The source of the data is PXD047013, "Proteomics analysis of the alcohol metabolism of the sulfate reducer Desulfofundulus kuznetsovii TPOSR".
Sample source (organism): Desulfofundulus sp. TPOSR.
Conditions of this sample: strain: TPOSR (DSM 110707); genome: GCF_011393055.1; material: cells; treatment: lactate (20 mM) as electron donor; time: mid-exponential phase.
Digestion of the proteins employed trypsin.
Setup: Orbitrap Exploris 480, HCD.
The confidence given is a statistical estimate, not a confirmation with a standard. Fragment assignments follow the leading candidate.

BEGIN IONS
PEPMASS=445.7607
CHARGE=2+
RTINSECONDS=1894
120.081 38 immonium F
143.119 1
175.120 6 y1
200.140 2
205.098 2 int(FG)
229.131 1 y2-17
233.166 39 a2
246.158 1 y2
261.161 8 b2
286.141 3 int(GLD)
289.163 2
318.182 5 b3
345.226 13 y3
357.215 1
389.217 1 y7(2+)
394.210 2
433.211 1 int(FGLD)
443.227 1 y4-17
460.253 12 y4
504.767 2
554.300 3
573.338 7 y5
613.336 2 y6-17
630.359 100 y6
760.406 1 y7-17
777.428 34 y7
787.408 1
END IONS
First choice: LFGLDVAR (0.99)
Formula: C41H67N11O11 | Monoisotopic mass: 889.5022 Da | Mass error: +5.3 ppm | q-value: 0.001 | Source protein: Farnesyl diphosphate synthase (SAMN02745219_02213, A0A1M6I681) | Peptide ends: one end was not made by the enzyme | Order taken from the database: none